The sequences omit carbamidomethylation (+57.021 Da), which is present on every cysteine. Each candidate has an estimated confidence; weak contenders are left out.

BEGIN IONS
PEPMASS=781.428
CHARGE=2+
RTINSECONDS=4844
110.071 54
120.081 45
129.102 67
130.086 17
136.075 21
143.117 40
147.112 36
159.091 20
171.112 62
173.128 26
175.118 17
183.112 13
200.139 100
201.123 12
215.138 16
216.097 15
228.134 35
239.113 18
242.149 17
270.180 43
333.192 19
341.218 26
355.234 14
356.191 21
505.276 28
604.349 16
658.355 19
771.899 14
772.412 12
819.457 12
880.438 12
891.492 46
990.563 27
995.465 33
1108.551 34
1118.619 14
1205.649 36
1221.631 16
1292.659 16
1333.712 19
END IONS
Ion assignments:
mz,ion
129.102,y1-18
171.112,b2
270.180,b3
143.117,a2
147.112,y1
1108.551,y9
995.465,y8
341.218,b4
136.075,Imm-Y
130.086,y1-17
1221.631,y10
1292.659,y11
880.438,y7
Sequences that fit:
1. AVVALLDNYELDVK, probability 99%
Formula: C71H116N16O23; Calculated mass: 1560.8399 Da; Cleavages seen: 7 of 13; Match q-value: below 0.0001; Protein match: EndoU domain-containing protein (100123127, A0A7M7TAS4); Taxon: Nasonia vitripennis; Precursor neutral mass: 1560.841 Da; Residues whose order the peaks leave open: A1-V2, N8-V13

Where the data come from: Species sampled: Nasonia vitripennis. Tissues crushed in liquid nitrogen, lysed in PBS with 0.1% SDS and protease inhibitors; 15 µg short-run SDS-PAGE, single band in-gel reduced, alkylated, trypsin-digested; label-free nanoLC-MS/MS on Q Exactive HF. Proteins were proteolysed with trypsin. Data were collected on Q Exactive HF.